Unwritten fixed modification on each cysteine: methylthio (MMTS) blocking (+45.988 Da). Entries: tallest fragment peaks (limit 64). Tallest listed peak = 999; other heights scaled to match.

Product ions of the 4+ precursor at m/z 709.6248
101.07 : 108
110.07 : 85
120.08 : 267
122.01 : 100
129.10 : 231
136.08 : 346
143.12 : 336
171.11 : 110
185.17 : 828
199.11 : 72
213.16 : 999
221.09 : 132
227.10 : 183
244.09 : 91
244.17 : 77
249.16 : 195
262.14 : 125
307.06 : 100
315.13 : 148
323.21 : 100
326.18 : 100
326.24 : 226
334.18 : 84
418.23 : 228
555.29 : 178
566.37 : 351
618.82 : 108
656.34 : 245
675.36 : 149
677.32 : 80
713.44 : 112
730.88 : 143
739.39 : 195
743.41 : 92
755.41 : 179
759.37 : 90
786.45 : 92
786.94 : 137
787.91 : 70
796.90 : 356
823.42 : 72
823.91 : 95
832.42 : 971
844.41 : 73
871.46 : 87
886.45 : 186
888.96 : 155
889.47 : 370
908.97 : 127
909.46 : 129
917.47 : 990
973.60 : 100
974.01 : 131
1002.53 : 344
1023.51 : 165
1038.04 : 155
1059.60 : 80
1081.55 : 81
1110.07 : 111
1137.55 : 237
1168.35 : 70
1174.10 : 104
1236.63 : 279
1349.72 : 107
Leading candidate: VLIYGAGSAGLGIADQIVNHMVTHGVDK
Probability: 99%
Alternative assignments: nothing close
Mods: none
Precursor error: -1.7 ppm
Share of listed intensity explained: 77%
Backbone bonds with an ion: 23 of 27
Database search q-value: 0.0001
Matched peaks:
101.07 : 108 <Imm-Q>
110.07 : 85 <Imm-H>
120.08 : 267 <unknown>
122.01 : 100 <unknown>
129.10 : 231 <y1-H2O>
136.08 : 346 <Imm-Y>
143.12 : 336 <internal GL-CO>
171.11 : 110 <internal GL>
185.17 : 828 <a2>
199.11 : 72 <unknown>
213.16 : 999 <b2>
221.09 : 132 <internal YG>
227.10 : 183 <unknown>
244.09 : 91 <internal DQ>
244.17 : 77 <unknown>
249.16 : 195 <unknown>
262.14 : 125 <y2>
307.06 : 100 <unknown>
315.13 : 148 <internal ADQ>
323.21 : 100 <unknown>
326.18 : 100 <unknown>
326.24 : 226 <b3>
334.18 : 84 <internal IYG>
418.23 : 228 <y4>
555.29 : 178 <y5>
566.37 : 351 <unknown>
618.82 : 108 <y11++>
656.34 : 245 <y6>
675.36 : 149 <y12++>
677.32 : 80 <unknown>
713.44 : 112 <unknown>
730.88 : 143 <y13-NH3++>
739.39 : 195 <y13++>
743.41 : 92 <b8-H2O>
755.41 : 179 <y7>
759.37 : 90 <unknown>
786.45 : 92 <unknown>
786.94 : 137 <unknown>
787.91 : 70 <unknown>
796.90 : 356 <y14++>
823.42 : 72 <y15-H2O++>
823.91 : 95 <y15-NH3++>
832.42 : 971 <y15++>
844.41 : 73 <unknown>
871.46 : 87 <b10-H2O>
886.45 : 186 <y8>
888.96 : 155 <y16++>
889.47 : 370 <unknown>
908.97 : 127 <unknown>
909.46 : 129 <unknown>
917.47 : 990 <y17++>
973.60 : 100 <unknown>
974.01 : 131 <y18++>
1002.53 : 344 <y19++>
1023.51 : 165 <y9>
1038.04 : 155 <y20++>
1059.60 : 80 <b12>
1081.55 : 81 <y21++>
1110.07 : 111 <y22++>
1137.55 : 237 <y10>
1168.35 : 70 <unknown>
1174.10 : 104 <y24++>
1236.63 : 279 <y11>
1349.72 : 107 <y12>

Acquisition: Sample species: Saccharomyces cerevisiae. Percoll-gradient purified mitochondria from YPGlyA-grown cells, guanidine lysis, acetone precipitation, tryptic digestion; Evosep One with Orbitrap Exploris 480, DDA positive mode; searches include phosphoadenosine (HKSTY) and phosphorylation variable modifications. The sample: material: mitochondria; method: Orbitrap Exploris 480, DDA positive mode. Digestion: trypsin.